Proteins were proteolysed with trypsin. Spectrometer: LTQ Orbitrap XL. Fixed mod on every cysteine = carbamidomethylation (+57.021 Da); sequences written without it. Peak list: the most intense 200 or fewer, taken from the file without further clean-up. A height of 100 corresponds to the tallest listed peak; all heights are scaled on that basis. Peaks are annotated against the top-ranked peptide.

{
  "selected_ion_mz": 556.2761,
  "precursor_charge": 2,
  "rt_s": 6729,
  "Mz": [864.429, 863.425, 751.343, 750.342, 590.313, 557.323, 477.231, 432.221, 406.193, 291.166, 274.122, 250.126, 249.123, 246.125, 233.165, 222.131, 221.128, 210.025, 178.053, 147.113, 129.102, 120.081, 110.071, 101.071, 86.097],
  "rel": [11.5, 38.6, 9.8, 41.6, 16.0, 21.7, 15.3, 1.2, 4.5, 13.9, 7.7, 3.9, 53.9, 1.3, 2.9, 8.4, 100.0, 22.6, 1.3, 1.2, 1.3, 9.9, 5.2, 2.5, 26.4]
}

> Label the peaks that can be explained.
{"221.128": "a(2)+", "249.123": "b(2)+", "750.342": "y(7)+", "863.425": "y(8)+", "86.097": "L/I immonium", "590.313": "y(6)+", "477.231": "y(5)+", "291.166": "y(3)+", "864.429": "y(8)+ M+1", "120.081": "F immonium", "751.343": "y(7)+ M+1", "222.131": "a(2)+ M+1", "274.122": "internal IC", "406.193": "y(4)+", "250.126": "b(2)+ M+1", "129.102": "y(1)-H2O+", "246.125": "internal IC-CO", "147.113": "y(1)+", "432.221": "y(8)++"}

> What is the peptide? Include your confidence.
TFICIADGSK (almost certain)

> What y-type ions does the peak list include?
y1, y3, y4, y5, y6, y7 and y8.

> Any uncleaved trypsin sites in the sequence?
No.

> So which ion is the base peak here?
Peak m/z 221.128 -> a(2)+: the first 2 residues (TF), charge 1+, minus CO.